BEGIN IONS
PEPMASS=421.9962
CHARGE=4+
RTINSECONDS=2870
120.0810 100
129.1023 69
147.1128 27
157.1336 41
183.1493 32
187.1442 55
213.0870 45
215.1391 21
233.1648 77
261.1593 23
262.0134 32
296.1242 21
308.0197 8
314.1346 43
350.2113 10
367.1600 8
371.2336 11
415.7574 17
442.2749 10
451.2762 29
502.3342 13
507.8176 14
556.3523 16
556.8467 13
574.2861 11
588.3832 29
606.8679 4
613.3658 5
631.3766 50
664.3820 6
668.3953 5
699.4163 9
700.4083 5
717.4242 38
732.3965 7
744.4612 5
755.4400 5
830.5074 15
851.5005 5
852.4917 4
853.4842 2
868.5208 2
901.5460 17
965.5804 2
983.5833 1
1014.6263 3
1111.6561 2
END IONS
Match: LFPDTPLALEANKKK
Probability: 0.99
Chemical formula: C78H129N19O22
Monoisotopic mass: 1683.9560 Da
Precursor error: -0.2 ppm
Matched intensity: 65%
Bond coverage: 10 of 14
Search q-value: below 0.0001
Source protein: Interleukin enhancer-binding factor 3 (Ilf3, Q9Z1X4)
Position in protein: 588-602
Taxon: Mus musculus
Neutral mass: 1683.956 Da
Order not fixed by the main ion series: L1-F2, A11-K14
Labelled peaks: imm F (120.08); y1-H2O (129.10); y1 (147.11); int(PD) (213.09); a2 (233.16); b2 (261.16); int(PDT-H2O) (296.12); int(PDT) (314.13); y6-H2O(2+) (350.21); y10(3+) (371.23); y7(2+) (415.76); y8-H2O(2+) (442.27); y8(2+) (451.28); y9(2+) (507.82); b5 (574.29); y5 (588.38); y11(2+) (606.87); y12(2+) (664.38); y6-H2O (699.42); y6 (717.42); y7 (830.51); y8 (901.55); y9 (1014.63)

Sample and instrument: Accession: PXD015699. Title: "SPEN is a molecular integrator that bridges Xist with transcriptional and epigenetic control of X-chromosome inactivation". The sample originates from Mus musculus. Recorded for this sample: material: nuclear extract; extract: GFP-trap immunoprecipitate. Digestion protease: trypsin. Acquisition: HCD on Q Exactive HF-X.